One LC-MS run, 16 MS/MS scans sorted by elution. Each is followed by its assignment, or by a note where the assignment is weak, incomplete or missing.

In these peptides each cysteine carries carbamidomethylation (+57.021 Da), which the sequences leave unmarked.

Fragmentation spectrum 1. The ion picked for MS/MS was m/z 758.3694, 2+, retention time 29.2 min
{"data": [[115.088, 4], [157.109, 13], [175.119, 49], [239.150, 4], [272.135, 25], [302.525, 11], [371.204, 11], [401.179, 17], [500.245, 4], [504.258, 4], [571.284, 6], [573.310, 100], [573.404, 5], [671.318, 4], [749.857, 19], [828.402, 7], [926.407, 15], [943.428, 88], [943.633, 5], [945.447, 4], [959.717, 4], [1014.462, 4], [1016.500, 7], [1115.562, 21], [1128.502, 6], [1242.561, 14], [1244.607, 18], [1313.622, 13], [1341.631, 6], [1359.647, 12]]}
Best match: RDEVAWADANNVR, 99%
Order taken from the database: W6-A7
Assignments:
157.109 → y1-H2O
175.119 → y1
272.135 → b2
371.204 → y3-NH3
401.179 → b3
500.245 → b4
571.284 → b5
573.310 → y5
671.318 → b12++
749.857 → precursor-NH3++
828.402 → b7
926.407 → b8-NH3
943.428 → b8
945.447 → y8
1014.462 → b9
1016.500 → y9
1115.562 → y10
1128.502 → b10
1242.561 → b11
1244.607 → y11
1313.622 → a12
1341.631 → b12
1359.647 → y12

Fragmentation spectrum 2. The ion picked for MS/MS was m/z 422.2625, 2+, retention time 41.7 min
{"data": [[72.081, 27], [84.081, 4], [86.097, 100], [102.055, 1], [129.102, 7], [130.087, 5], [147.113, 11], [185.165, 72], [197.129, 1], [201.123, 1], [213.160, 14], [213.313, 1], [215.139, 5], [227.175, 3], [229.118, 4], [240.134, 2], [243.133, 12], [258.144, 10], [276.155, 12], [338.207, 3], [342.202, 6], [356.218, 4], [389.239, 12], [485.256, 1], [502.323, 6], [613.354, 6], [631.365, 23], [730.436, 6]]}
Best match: LVEILEK, 99%
Order taken from the database: none
Assignments:
72.081 → imm. V
84.081 → imm. K-NH3
86.097 → imm. L/I
102.055 → imm. E
129.102 → y1-H2O
130.087 → y1-NH3
147.113 → y1
185.165 → a2
201.123 → int VE-CO
213.160 → b2
215.139 → int EI-CO
227.175 → int IL
229.118 → int VE
243.133 → int EI
258.144 → y2-H2O
276.155 → y2
338.207 → int EIL-H2O
342.202 → b3
356.218 → int EIL
389.239 → y3
485.256 → int EILE
502.323 → y4
613.354 → y5-H2O
631.365 → y5
730.436 → y6

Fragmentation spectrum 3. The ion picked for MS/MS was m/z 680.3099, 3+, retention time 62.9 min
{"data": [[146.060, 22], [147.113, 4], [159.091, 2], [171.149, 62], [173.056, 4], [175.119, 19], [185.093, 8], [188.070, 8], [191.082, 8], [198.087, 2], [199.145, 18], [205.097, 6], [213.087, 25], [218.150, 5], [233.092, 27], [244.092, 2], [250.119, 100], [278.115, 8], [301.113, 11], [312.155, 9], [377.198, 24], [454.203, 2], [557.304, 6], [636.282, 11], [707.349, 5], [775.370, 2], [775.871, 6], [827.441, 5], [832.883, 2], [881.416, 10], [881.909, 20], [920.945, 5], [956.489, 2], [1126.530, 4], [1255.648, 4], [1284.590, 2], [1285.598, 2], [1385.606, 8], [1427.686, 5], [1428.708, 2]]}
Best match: NYPDVSEVLDRDGSDAMR, 90%
Order taken from the database: N1-Y2, V5-D10, R11-D12, G13-D15, A16-M17
Assignments:
175.119 → y1
250.119 → a2
278.115 → b2
312.155 → int PDV
377.198 → y3
454.203 → y8++
636.282 → y6
775.370 → y14++
832.883 → y15++
881.416 → y16++
881.909 → y16++ iso1

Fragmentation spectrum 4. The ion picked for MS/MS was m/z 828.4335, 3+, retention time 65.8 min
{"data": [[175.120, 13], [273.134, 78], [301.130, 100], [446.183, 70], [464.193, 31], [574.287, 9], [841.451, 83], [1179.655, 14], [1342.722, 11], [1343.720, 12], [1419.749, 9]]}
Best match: HYYPSIFRPGPVIDPVAGAEAAR, 90%
Order taken from the database: H1-Y2, P4-R8, P9-D14, P15-A17, G18-A22
Assignments:
175.120 → y1
273.134 → a2
301.130 → b2
446.183 → b3-H2O
464.193 → b3
574.287 → y6
841.451 → y9
1419.749 → y15

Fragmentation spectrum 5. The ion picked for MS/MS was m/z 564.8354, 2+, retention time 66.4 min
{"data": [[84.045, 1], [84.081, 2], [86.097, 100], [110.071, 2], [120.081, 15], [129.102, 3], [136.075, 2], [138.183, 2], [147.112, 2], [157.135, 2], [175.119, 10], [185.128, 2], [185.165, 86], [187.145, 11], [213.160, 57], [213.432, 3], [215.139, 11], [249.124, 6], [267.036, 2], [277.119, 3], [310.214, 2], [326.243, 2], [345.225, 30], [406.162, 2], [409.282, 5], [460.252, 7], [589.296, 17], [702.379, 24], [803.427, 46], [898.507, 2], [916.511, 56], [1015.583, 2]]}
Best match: LVITIEDGIR, 50% / LVITLEDGIR, 50%
Leucine and isoleucine cannot be told apart here.
Assignments under the best match:
84.045 → imm. E-H2O
86.097 → imm. L/I
175.119 → y1
185.165 → a2
187.145 → int IT-CO
213.160 → b2
215.139 → int IT
326.243 → b3
345.225 → y3
409.282 → b4-H2O
460.252 → y4
589.296 → y5
702.379 → y6
803.427 → y7
898.507 → y8-H2O
916.511 → y8
1015.583 → y9

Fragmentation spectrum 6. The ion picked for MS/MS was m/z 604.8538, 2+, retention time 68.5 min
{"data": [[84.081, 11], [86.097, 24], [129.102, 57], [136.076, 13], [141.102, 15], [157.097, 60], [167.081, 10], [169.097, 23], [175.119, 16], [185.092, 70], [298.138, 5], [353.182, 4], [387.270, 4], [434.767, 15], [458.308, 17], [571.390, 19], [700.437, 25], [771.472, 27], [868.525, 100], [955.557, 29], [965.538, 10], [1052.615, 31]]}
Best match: GVPSPAELAVLR, 99%
Order taken from the database: G1-V2, V10-L11
Assignments:
86.097 → imm. L/I
129.102 → a2
141.102 → int PA-CO
157.097 → b2
167.081 → int PS-H2O
169.097 → int PA
175.119 → y1
185.092 → int PS
298.138 → int PAE
353.182 → int PSPA
387.270 → y3
434.767 → y8++
458.308 → y4
571.390 → y5
700.437 → y6
771.472 → y7
868.525 → y8
955.557 → y9
1052.615 → y10

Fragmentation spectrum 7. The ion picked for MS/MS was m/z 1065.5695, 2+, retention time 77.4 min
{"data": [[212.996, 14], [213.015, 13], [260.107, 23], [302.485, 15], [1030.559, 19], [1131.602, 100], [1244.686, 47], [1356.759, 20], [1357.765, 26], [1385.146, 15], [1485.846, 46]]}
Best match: MQISGQGALITGGASGLGLATAR, 90%
Order taken from the database: M1-Q2, I3-Q6, G7-A8, G12-R23
Assignments:
260.107 → b2
1030.559 → y12
1131.602 → y13
1244.686 → y14
1357.765 → y15
1485.846 → y17

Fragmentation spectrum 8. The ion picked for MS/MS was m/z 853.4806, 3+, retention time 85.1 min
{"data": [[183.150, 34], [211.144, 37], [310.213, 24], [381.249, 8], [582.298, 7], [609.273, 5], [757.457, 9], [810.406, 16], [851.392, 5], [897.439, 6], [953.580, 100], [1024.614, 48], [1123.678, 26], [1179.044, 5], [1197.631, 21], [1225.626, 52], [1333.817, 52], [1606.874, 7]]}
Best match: REAPQIDSVTGAPLVAPVTLASLPR, 90%
Order taken from the database: R1-Q5, I6-D7, V9-A12, P13-L14, P17-V18, T19-R25
Assignments:
183.150 → int PL-CO
211.144 → int PL
310.213 → int PLV
381.249 → int APLV
582.298 → b5
757.457 → y7
810.406 → b7
897.439 → b8
953.580 → y9
1024.614 → y10
1123.678 → y11
1225.626 → b12
1333.817 → y13

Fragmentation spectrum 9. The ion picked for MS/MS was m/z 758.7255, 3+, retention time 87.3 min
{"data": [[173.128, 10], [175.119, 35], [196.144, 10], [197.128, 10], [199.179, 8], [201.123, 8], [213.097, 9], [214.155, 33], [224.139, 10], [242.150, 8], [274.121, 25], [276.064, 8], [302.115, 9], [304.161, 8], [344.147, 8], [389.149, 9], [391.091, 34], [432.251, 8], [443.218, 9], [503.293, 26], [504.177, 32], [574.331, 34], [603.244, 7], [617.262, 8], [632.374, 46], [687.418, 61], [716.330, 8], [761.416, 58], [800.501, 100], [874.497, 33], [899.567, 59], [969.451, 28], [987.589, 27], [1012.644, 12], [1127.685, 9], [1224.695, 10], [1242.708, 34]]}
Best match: QLLFEHAM[+15.9949]PGM[+15.9949]LLETVSGIR, 90%
Order taken from the database: Q1-L2, L3-M11, T15-V16, S17-I19
Assignments:
175.119 → y1
214.155 → a2
224.139 → b2-H2O
242.150 → b2
302.115 → int M[+15.9949]PG
432.251 → y4
632.374 → y6
761.416 → y7
874.497 → y8
969.451 → b8-NH3
987.589 → y9
1224.695 → y12-CH4SO
Likely also present: LCDDLVIIAGGTIR, 2+, precursor 758.41. Ions: b2 274.121, b3 389.149, y5 503.293, b4 504.177, y6 574.331, b5 617.262, y7 687.418, b6 716.330, y8 800.501, y9 899.567, y11 1127.685, y12 1242.708

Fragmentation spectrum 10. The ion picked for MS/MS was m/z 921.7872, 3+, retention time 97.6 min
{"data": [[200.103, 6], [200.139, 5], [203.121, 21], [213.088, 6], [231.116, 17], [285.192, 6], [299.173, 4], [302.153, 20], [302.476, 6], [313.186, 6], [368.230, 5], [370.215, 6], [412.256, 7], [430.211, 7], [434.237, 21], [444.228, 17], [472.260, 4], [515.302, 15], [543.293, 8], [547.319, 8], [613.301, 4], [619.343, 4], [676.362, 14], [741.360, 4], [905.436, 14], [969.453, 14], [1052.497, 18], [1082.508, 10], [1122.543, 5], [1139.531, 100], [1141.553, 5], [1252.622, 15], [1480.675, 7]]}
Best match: MVAAGLPDFGPVQNNISFNDEIGTTR, 90%
Order taken from the database: M1-V2, A4-G5, P7-N15, N19-D20, G23-R26
Assignments:
200.103 → int AAG
203.121 → a2
213.088 → int PD
231.116 → b2
299.173 → int VAAG
302.153 → b3
313.186 → int AAGL
430.211 → b5
434.237 → y4
515.302 → a6
543.293 → b6
547.319 → y5
613.301 → int PDFGPV
676.362 → y6
905.436 → y8
1052.497 → y9
1139.531 → y10
1252.622 → y11

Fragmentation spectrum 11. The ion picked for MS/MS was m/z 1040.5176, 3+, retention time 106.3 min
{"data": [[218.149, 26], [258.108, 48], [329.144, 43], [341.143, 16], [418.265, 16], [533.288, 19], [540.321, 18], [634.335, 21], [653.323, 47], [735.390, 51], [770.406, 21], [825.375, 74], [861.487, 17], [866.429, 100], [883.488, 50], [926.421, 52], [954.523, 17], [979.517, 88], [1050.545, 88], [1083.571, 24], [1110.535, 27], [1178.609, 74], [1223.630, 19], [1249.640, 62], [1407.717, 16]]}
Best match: VLAGTEQAIAELSADGGESAAQAIMTTDTVAK, 90%
Order taken from the database: V1-A8, L12-E18, S19-A20, T29-V30, A31-K32
Assignments:
218.149 → y2
258.108 → int EQ
329.144 → int EQA
418.265 → y4
533.288 → y5
634.335 → y6
735.390 → y7
770.406 → b8
866.429 → y8
883.488 → b9
954.523 → b10
979.517 → y9
1050.545 → y10
1083.571 → b11
1110.535 → y23-NH3++
1178.609 → y11
1249.640 → y12
1407.717 → y14
Likely also present: GIPLHELTPTTGSLEDAYLALTGDSVEYR, 3+, precursor 1040.19. Ions: y5 653.323, y7 825.375, b8 861.487, y8 926.421, y11 1223.630

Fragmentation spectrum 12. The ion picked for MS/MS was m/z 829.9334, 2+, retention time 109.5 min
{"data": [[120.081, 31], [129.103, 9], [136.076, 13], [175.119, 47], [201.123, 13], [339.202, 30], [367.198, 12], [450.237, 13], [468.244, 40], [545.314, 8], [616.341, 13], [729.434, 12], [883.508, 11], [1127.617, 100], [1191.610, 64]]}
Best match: [-17.0265]-QGVVTPFAM[+15.9949]IALQER, 90%
Order taken from the database: Q1-V4, P6-M9, L12-E14
Assignments:
120.081 → imm. F
175.119 → y1
201.123 → int VT
339.202 → a4
367.198 → b4
450.237 → b5-H2O
468.244 → b5
545.314 → y4
616.341 → y5
729.434 → y6
1127.617 → y10-CH4SO
1191.610 → y10

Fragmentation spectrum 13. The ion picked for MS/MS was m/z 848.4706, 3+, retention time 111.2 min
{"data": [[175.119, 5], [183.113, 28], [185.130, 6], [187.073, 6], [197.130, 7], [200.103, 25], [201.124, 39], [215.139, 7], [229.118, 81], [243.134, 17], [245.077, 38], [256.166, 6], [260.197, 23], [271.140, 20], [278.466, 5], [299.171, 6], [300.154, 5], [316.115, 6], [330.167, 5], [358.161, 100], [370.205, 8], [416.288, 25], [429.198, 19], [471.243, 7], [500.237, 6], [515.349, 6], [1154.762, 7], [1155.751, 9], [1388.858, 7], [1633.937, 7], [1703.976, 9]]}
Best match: LDELAAQVAEDYAGKDLLLVGVLK, 90%
Order taken from the database: L1-D2, A5-V8, A9-D11, Y12-A13, G14-L19, G21-V22, L23-K24
Assignments:
185.130 → int LA
200.103 → int AQ
201.124 → a2
215.139 → int EL-CO
229.118 → b2
243.134 → int EL
245.077 → int DE
256.166 → int LAA
260.197 → y2
271.140 → int AAQ
299.171 → int AQV
300.154 → int VAE
316.115 → int AED
330.167 → a3
358.161 → b3
416.288 → y4
429.198 → int DELA
471.243 → b4
515.349 → y5
1154.762 → y11
1388.858 → y13
1703.976 → y16

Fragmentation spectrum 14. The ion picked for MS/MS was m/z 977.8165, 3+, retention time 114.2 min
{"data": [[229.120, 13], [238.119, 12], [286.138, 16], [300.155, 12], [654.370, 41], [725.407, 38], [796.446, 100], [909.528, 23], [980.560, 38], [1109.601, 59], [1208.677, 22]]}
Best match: AIDPSASWISAGM[+15.9949]TGDFVEAIAAGATHLR, 60% / AVEPSASWISAGM[+15.9949]TGDFVEAIAAGATHLR, 25%
More than one sequence is compatible with the scan.
Assignments under the best match:
229.120 → int ID
300.155 → b3
654.370 → y6
725.407 → y7
796.446 → y8
909.528 → y9
980.560 → y10
1109.601 → y11
1208.677 → y12

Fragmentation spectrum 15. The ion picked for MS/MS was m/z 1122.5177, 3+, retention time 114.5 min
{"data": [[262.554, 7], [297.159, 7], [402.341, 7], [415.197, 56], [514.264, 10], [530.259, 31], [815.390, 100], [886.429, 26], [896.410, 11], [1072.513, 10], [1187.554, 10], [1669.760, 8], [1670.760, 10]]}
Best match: DLWVPAQDALNADGETPAWQDWAPSTPEER, 90%
Order taken from the database: D1-W3, P5-T16, P17-Q20, P24-T26, P27-R30
Assignments:
415.197 → b3
514.264 → b4
530.259 → y4
815.390 → y7
886.429 → y8
1072.513 → y9
1187.554 → y10
1669.760 → y14
1670.760 → y14 iso1

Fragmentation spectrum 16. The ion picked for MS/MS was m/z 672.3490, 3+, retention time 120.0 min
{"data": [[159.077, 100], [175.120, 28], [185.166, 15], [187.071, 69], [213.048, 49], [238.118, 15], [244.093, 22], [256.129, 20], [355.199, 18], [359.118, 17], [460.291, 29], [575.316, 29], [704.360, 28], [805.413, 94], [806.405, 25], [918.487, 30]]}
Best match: DAGDPSAVITGILTEDATLR, 90%
Order taken from the database: D1-A2, P5-I12, A17-L19
Assignments:
159.077 → a2
175.120 → y1
187.071 → b2
238.118 → int PSA-H2O
244.093 → b3
256.129 → int PSA
355.199 → int PSAV
359.118 → b4
460.291 → y4
575.316 → y5
704.360 → y6
805.413 → y7
918.487 → y8

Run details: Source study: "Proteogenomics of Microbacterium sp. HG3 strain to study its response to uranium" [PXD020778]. Source organism: Microbacterium sp. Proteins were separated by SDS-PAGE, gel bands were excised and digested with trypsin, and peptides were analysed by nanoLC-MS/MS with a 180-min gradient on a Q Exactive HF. Recorded for this sample: strain: HG3. The sample was digested using trypsin. Mass spectrometer used: Q Exactive HF.